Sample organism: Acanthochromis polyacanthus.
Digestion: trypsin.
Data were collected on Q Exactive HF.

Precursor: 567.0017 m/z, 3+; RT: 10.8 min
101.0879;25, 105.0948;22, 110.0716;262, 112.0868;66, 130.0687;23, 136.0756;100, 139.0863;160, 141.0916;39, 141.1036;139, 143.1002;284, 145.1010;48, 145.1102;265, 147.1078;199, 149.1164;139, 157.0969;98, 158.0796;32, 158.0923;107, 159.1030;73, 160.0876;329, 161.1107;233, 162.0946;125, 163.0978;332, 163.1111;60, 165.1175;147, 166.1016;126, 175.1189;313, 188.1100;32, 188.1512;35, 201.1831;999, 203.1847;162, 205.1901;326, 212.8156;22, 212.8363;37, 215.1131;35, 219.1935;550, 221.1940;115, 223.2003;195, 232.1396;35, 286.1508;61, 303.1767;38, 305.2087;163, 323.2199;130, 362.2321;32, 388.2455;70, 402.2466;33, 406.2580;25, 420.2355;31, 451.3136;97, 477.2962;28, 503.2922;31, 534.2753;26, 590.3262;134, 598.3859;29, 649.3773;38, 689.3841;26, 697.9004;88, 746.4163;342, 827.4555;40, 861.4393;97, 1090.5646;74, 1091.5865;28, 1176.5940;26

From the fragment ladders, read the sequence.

Given a precursor m/z of 567.0017 and a charge of 3+, the neutral mass equals 1697.983 Da.

y fragments, read from the C-terminus, starting with one water and one proton (19.018):
y1 175.1189: +156.1011 = R
y2 232.1396: +57.0207 = G
y3 303.1767: +71.0371 = A
y4 402.2466: +99.0699 = V
y5 503.2922: +101.0456 = T
y6 590.3262: +87.0340 = S
y7 689.3841: +99.0579 = V
y8 746.4163: +57.0322 = G
y9 861.4393: +115.0230 = D
Last y ion to MH+: 837.55 = a gap that could be K(+304.21) + T, after taking off the terminal +304.21

Reading, N- to C-terminus: [gap 837.55]DGVSTVAGR (unresolved stretches are given as masses).

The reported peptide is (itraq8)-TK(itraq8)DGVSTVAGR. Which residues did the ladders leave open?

The gap of 837.55 is (itraq8)-TK(itraq8), calculated 837.553.
Its calculated mass is 1697.989 Da, and the precursor gives 1697.983.

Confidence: secure
What each peak is: 112.0868: imm R-NH3; 158.0923: y1-NH3; 175.1189: y1; 215.1131: y2-NH3; 232.1396: y2; 286.1508: y3-NH3; 303.1767: y3; 402.2466: y4; 406.2580: b1; 477.2962: b3^2; 503.2922: y5; 590.3262: y6; 649.3773: b7^2; 689.3841: y7; 746.4163: y8; 861.4393: y9